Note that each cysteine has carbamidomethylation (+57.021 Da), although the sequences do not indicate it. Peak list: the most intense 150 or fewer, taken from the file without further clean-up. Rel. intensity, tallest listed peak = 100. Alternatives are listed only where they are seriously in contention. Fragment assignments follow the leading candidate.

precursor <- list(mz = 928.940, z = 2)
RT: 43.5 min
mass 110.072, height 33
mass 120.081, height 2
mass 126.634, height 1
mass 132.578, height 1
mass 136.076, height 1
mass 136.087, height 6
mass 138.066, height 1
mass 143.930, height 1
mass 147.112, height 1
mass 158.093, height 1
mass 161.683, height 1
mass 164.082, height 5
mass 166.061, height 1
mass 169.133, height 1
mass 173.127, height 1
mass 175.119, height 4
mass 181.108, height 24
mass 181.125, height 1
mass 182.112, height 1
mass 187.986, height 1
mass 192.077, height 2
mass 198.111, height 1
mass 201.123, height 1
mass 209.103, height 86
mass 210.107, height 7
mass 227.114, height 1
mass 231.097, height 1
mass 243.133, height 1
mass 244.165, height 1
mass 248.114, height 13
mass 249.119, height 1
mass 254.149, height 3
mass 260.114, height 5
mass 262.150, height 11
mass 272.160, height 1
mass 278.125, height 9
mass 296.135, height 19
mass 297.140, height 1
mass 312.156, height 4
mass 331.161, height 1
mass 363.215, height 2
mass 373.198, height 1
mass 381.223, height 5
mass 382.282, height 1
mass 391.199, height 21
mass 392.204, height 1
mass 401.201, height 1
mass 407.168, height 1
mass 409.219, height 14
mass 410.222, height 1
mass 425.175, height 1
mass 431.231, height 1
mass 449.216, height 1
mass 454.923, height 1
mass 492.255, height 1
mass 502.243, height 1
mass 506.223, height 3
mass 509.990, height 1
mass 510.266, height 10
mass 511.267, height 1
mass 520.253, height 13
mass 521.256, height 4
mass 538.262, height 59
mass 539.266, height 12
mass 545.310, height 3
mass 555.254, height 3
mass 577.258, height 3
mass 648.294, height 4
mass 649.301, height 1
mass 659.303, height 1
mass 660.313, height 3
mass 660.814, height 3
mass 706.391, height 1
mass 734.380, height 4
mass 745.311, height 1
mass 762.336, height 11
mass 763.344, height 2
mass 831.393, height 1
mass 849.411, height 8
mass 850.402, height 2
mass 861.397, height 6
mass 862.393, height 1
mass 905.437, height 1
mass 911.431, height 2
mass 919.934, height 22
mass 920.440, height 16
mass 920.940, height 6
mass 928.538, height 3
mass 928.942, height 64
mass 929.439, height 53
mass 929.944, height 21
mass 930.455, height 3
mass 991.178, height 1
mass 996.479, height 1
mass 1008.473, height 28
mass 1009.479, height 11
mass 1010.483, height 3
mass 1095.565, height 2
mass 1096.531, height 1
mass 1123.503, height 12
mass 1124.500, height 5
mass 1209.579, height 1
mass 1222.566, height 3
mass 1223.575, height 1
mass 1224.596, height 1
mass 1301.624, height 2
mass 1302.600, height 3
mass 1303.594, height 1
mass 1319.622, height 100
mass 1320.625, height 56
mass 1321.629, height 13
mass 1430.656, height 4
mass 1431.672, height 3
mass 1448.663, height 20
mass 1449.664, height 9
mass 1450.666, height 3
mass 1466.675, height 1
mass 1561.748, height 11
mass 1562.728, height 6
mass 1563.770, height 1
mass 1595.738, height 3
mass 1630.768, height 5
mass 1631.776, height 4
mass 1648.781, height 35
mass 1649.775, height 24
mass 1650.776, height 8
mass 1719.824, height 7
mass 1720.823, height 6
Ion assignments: 1319.62 y12 | 209.10 b2 | 928.94 parent^2+ | 538.26 b5 | 1320.63 y12 iso1 | 929.44 parent^2+ iso1 | 1648.78 y15 | 110.07 immonium H | 1008.47 y9 | 181.11 a2 | 1649.78 y15 iso1 | 919.93 parent-H2O^2+ | 929.94 parent^2+ iso2 | 1448.66 y13 | 296.14 b3 | 920.44 parent-H2O^2+ iso1 | 409.22 b4 | 520.25 b5-H2O | 1321.63 y12 iso2 | 1123.50 y10 | 539.27 b5 iso1 | 762.34 y7 | 262.15 y2 | 1009.48 y9 iso1 | 1561.75 y14 | 510.27 a5 | 1449.66 y13 iso1 | 278.13 b3-H2O | 1650.78 y15 iso2 | 849.41 b8 | 210.11 b2 iso1 | 1719.82 y16 | 920.94 parent-H2O^2+ iso2 | 861.40 y8 | 1720.82 y16 iso1 | 1630.77 y15-H2O | 1124.50 y10 iso1 | 381.22 a4 | 175.12 y1 | 648.29 y6 | 1430.66 y13-H2O | 312.16 internal-PVD | 521.26 b5-H2O iso1 | 1631.78 y15-H2O iso1 | 734.38 b7 | 506.22 y4 | 1222.57 y11 | 254.15 internal-ASL-H2O | 577.26 y5 | 1595.74 b15 | 660.31 y12^2+ | 1450.67 y13 iso2 | 1302.60 y12-NH3 | 1010.48 y9 iso2 | 660.81 y12^2+ iso1 | 1301.62 y12-H2O | 763.34 y7 iso1 | 120.08 immonium F | 511.27 a5 iso1 | 996.48 b9 | 1223.58 y11 iso1 | 243.13 internal-LE | 410.22 b4 iso1 | 831.39 b8-H2O | 1209.58 b11 | 297.14 b3 iso1 | 862.39 y8 iso1 | 401.20 internal-ASLE | 745.31 y7-NH3 | 1303.59 y12-NH3 iso1 | 649.30 y6 iso1 | 158.09 y1-NH3 | 706.39 a7 | 272.16 internal-ASL | 201.12 internal-SL | 173.13 internal-SL-CO | 182.11 a2 iso1
Peptide candidates:
1) HASLEPVDFVNAADESR (0.99)
Formula: C79H121N23O29
Matched intensity: 89%
Cleavages seen: 15 of 16
Taxon: Homo sapiens
Measured neutral mass: 1855.865 Da

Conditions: Material from Homo sapiens was analysed. Frag. method: HCD.